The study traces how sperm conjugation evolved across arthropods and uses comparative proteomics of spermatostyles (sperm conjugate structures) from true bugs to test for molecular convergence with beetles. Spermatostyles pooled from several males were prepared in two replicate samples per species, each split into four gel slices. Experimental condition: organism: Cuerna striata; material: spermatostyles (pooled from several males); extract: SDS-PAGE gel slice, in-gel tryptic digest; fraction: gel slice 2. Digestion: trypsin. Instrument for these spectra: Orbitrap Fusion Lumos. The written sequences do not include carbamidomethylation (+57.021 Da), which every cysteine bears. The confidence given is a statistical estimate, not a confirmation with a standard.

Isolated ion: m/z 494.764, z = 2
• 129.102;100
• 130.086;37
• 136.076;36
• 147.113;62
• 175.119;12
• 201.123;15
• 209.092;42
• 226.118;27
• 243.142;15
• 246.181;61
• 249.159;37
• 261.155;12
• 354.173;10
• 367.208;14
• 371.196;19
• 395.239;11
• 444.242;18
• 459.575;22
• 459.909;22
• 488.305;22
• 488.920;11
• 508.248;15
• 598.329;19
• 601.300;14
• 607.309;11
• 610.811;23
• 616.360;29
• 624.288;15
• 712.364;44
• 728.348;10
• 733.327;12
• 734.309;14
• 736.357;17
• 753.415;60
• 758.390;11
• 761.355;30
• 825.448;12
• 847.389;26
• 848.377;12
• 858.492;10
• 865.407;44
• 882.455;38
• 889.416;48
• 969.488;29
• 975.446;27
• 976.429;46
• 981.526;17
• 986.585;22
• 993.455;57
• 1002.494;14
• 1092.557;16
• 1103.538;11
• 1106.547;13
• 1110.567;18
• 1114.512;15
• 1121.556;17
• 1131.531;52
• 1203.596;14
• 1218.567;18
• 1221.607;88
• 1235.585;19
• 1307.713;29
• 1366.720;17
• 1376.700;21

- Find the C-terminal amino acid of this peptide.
  Lysine (K).

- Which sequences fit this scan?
  YLNLSHNK (99%)

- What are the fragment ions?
  y(1)-H2O 129.10
y(1) 147.11
y(6) 712.36
a(2) 249.16
y(1)-NH3 130.09
Y immonium 136.08
y(5) 598.33
y(7) 825.45
y(2) 261.16

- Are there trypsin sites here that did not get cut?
  The peptide contains none.